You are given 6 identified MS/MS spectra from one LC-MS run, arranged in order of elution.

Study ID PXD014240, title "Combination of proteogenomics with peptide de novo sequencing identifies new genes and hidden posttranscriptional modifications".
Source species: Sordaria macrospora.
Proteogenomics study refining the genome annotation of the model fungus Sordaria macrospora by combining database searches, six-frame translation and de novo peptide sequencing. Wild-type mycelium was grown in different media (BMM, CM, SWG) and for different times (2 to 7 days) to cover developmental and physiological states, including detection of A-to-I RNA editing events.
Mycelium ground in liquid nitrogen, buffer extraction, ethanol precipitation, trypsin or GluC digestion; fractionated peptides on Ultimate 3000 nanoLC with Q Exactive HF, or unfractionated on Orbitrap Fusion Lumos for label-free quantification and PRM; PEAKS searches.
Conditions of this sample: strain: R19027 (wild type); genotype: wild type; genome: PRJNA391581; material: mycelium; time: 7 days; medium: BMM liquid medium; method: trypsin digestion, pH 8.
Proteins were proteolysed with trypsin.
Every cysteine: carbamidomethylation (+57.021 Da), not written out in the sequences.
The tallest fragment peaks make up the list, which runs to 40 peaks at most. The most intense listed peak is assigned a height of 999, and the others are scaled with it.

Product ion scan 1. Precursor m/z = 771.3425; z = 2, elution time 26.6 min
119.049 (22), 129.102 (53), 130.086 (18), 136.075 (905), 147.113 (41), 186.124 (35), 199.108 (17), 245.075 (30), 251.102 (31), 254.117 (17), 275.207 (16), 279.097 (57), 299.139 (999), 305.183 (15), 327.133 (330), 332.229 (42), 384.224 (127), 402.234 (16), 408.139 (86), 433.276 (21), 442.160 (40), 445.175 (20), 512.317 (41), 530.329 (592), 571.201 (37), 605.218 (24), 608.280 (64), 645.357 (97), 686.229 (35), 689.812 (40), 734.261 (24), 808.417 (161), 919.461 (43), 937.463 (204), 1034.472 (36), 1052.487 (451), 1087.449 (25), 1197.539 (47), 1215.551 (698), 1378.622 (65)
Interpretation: YYYDEYDPTGKK
Confidence in the match: 0.99
Ions assigned: {"129.102": "y1-H2O", "130.086": "y1-NH3", "136.075": "imm Y", "147.113": "y1", "186.124": "int GK", "199.108": "int PT", "245.075": "int DE", "251.102": "int YD-CO", "275.207": "y2", "279.097": "int YD", "299.139": "a2", "327.133": "b2", "332.229": "y3", "384.224": "int PTGK", "408.139": "int YDE", "433.276": "y4", "442.160": "int YYD", "512.317": "y5-H2O", "530.329": "y5", "571.201": "int YYDE", "605.218": "b4", "608.280": "y10++", "645.357": "y6", "689.812": "y11++", "734.261": "b5", "808.417": "y7", "937.463": "y8", "1034.472": "y9-H2O", "1052.487": "y9", "1197.539": "y10-H2O", "1215.551": "y10", "1378.622": "y11"}

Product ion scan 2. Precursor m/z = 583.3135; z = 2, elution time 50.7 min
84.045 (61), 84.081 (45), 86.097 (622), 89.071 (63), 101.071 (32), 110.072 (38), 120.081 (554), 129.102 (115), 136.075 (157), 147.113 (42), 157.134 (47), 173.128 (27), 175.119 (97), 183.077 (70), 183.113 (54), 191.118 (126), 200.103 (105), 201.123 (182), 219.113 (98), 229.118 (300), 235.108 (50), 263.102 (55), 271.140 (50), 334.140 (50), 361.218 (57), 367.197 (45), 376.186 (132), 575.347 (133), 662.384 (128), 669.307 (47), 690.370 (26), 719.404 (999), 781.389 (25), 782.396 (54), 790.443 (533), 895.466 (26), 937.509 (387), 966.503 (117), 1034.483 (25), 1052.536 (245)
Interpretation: IDFAGSTLSVR
Confidence in the match: 0.99
Ions assigned: {"86.097": "imm L/I", "120.081": "imm F", "175.119": "y1", "191.118": "int FA-CO", "201.123": "a2", "219.113": "int FA", "229.118": "b2", "235.108": "int DF-CO", "263.102": "int DF", "334.140": "int DFA", "361.218": "y3", "376.186": "b3", "575.347": "y5", "662.384": "y6", "719.404": "y7", "790.443": "y8", "937.509": "y9", "1052.536": "y10"}

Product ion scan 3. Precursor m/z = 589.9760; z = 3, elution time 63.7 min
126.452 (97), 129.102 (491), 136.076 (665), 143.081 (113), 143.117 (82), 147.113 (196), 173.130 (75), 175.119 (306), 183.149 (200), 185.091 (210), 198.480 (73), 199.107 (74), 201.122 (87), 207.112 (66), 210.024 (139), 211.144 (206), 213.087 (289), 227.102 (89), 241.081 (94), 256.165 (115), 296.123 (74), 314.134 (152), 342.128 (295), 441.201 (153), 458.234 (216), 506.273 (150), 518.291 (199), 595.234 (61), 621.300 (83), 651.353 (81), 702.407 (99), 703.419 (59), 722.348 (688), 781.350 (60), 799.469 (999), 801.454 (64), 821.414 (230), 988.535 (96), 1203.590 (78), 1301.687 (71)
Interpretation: AAIPDPSESTPLATLER
Confidence in the match: 0.90
Ions assigned: {"143.081": "b2", "175.119": "y1", "256.165": "b3", "296.123": "int PSE-H2O", "314.134": "int PSE", "518.291": "y4", "702.407": "y6", "799.469": "y7"}

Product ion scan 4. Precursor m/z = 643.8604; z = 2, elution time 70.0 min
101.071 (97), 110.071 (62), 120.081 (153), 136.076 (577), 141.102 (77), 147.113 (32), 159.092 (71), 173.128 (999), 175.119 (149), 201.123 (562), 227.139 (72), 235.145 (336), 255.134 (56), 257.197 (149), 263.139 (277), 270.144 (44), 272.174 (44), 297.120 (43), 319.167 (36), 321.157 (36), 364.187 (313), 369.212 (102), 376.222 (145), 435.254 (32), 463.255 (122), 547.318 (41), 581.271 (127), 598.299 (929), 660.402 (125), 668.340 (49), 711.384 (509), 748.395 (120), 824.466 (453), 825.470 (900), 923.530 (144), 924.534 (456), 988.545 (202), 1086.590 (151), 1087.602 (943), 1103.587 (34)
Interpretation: TVYVLLPYYR
Confidence in the match: 0.99
Ions assigned: {"136.076": "imm Y", "173.128": "a2", "175.119": "y1", "201.123": "b2", "235.145": "int VY-CO", "263.139": "int VY", "321.157": "y2-NH3", "364.187": "b3", "376.222": "int YVL", "463.255": "b4", "581.271": "y4-NH3", "598.299": "y4", "711.384": "y5", "824.466": "y6", "923.530": "y7", "1086.590": "y8"}

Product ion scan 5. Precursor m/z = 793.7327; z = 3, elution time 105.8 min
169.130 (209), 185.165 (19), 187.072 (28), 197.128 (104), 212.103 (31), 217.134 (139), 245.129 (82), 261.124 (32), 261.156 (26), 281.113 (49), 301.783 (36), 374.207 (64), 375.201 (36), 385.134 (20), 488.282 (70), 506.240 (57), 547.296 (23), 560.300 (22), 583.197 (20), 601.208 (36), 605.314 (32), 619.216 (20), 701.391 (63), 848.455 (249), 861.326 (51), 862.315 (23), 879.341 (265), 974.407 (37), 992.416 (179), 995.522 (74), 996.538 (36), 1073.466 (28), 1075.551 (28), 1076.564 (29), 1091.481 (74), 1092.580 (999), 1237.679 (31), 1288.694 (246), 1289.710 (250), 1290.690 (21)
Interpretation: ESGEESPYIVPVPFFNVLNGGK
Confidence in the match: 0.99
Ions assigned: {"187.072": "int GE", "197.128": "int VP", "217.134": "int PF-CO", "245.129": "int PF", "261.124": "int PY", "261.156": "y3", "374.207": "int PYI", "375.201": "y4", "385.134": "b4-H2O", "488.282": "y5", "506.240": "int PFFN", "601.208": "b6-H2O", "619.216": "b6", "701.391": "y7", "848.455": "y8", "861.326": "b8-H2O", "879.341": "b8", "974.407": "b9-H2O", "992.416": "b9", "995.522": "y9", "1073.466": "b10-H2O", "1075.551": "y10-NH3", "1091.481": "b10", "1092.580": "y10", "1288.694": "y12"}

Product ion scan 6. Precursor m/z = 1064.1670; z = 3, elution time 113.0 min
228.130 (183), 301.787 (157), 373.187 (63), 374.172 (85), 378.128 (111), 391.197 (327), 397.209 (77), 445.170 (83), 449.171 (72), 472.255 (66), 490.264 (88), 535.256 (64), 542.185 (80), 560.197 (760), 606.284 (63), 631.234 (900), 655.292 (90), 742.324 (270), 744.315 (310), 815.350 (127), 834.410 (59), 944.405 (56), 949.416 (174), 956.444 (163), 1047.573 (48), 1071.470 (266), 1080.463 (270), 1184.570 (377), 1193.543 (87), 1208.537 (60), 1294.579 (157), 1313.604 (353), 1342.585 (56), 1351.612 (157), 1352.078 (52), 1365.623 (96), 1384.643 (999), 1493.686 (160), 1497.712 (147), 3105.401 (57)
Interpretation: QVYVPPFDHEDIWAGAATLMDEVAEQMK
Confidence in the match: 0.90
Ions assigned: {"228.130": "b2", "373.187": "b3-H2O", "374.172": "b3-NH3", "391.197": "b3", "472.255": "b4-H2O", "490.264": "b4", "535.256": "y4", "606.284": "y5", "655.292": "b11-H2O++", "834.410": "y7", "949.416": "y8", "1080.463": "y9", "1193.543": "y10", "1294.579": "y11", "1342.585": "y24-NH3++", "1365.623": "y12", "1384.643": "b25-NH3++", "1493.686": "y14"}